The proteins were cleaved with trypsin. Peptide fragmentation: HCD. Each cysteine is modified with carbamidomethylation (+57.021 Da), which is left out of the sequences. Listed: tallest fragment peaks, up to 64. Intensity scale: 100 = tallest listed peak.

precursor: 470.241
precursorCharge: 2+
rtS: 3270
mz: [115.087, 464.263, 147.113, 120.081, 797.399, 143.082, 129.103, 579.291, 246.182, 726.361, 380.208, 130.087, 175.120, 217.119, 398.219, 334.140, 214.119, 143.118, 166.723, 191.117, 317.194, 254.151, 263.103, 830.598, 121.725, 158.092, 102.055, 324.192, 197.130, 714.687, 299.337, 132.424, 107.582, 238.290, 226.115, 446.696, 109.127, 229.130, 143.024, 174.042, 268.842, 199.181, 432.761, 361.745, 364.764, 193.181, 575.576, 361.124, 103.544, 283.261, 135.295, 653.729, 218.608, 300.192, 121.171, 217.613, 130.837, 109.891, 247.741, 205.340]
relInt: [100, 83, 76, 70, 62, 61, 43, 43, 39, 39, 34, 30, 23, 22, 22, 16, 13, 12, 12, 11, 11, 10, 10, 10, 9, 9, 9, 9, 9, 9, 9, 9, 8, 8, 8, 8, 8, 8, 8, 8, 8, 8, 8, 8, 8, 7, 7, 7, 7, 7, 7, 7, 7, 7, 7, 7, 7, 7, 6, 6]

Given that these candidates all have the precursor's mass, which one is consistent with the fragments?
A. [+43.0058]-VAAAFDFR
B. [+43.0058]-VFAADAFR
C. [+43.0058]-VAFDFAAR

Chosen: C ([+43.0058]-VAFDFAAR).

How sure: secure
Peaks accounted for: a1+ = 115.087, y4+ = 464.263, Imm-F = 120.081, y7+ = 797.399, b1+ = 143.082, y5+ = 579.291, y6+ = 726.361, y1+ = 175.120, internal-AFD = 334.140, b2+ = 214.119, y3+ = 317.194, internal-FD = 263.103, y1-NH3+ = 158.092, y2-NH3+ = 229.130